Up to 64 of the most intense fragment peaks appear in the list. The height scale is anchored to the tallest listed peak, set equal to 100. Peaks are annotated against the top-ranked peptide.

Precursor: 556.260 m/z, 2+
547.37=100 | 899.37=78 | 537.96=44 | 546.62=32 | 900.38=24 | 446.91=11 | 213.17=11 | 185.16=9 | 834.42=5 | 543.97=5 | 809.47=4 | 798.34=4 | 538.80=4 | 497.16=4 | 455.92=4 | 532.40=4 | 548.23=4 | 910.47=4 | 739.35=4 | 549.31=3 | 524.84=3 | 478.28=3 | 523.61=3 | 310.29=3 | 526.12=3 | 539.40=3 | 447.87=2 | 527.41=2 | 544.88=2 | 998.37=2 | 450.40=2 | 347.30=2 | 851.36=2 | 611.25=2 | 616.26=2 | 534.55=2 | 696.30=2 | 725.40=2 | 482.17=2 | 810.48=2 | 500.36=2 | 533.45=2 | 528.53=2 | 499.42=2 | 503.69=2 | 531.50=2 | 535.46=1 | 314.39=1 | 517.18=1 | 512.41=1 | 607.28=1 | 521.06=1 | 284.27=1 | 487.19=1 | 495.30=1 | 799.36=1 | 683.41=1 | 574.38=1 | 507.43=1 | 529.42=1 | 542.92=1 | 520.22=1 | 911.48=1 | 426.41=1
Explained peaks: y2+ +YK (310.29); y6+ (798.34); y7+ +T (899.37); y7++ (450.40); y8+ +V (998.37); b2+ +IV (213.17); a2+ (185.16); p-H2O++ (547.37); y6+ iso1 (799.36); y7+ iso1 (900.38)
Proposed sequence: IVTDDEEYK 0.99
Molecular formula: C48H74N10O20; Theoretical neutral mass: 1110.5081 Da; Intensity explained: 54%

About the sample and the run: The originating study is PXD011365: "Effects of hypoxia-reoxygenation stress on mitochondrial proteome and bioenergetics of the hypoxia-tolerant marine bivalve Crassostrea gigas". Source organism: Magallana gigas. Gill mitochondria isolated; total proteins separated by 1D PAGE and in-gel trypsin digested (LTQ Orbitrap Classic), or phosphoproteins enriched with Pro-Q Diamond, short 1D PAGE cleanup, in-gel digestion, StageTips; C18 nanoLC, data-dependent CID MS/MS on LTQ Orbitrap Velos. The digesting enzyme was trypsin. The fragment scans are low resolution (about ±0.5 m/z).